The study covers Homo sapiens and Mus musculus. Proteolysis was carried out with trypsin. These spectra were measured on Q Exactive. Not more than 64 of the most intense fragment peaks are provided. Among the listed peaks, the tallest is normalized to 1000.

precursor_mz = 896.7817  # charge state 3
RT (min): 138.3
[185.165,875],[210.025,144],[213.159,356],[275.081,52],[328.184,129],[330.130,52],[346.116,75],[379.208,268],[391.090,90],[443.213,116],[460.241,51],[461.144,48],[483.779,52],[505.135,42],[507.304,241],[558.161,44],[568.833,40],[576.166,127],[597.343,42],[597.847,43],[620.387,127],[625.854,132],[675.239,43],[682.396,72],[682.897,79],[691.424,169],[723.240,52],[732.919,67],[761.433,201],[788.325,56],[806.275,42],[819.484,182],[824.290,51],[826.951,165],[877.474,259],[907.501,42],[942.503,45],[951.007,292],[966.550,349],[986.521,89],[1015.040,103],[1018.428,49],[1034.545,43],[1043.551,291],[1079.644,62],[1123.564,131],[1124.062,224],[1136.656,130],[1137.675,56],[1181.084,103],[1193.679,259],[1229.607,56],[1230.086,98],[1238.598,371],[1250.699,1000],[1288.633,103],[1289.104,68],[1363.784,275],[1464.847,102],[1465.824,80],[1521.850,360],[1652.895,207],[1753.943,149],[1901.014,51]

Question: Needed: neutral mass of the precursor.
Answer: In daltons, 2687.323, from (m/z − 1.00728) × 3.

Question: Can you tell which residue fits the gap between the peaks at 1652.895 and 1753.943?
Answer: Between the peaks lies a gap of 101.048, matching threonine (T), for which the residue mass is 101.048.

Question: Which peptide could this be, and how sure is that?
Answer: IVDDC(+57.02)GGAFTMGTIGGGIFQAIKGFR
How sure: 0.99

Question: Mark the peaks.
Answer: {"y3": 379.208, "y4": 507.304, "y5": 620.387, "y6": 691.424, "y7": 819.484, "y8": 966.550, "y8 2+": 483.779, "y9": 1079.644, "y10": 1136.656, "y10 2+": 568.833, "y11": 1193.679, "y11 2+": 597.343, "y12": 1250.699, "y12 2+": 625.854, "y13": 1363.784, "y13 2+": 682.396, "y14 2+": 732.919, "y15": 1521.850, "y15 2+": 761.433, "y16": 1652.895, "y16 2+": 826.951, "y17": 1753.943, "y17 2+": 877.474, "y18": 1901.014, "y18 2+": 951.007, "y19 2+": 986.521, "y20 2+": 1015.040, "y21 2+": 1043.551, "y22 2+": 1123.564, "y23 2+": 1181.084, "y24 2+": 1238.598, "b2": 213.159, "b3": 328.184, "b4": 443.213, "b8": 788.325, "y18-NH3 2+": 942.503, "y21-H2O 2+": 1034.545, "y24-NH3 2+": 1230.086, "b10-H2O": 1018.428, "a2": 185.165, "int(C(+57.02)GG)": 275.081, "int(VDD)": 330.130, "int(C(+57.02)GGA)": 346.116, "int(DDC(+57.02))": 391.090, "y11 2+ M+1": 597.847, "y13 2+ M+1": 682.897, "y22 2+ M+1": 1124.062}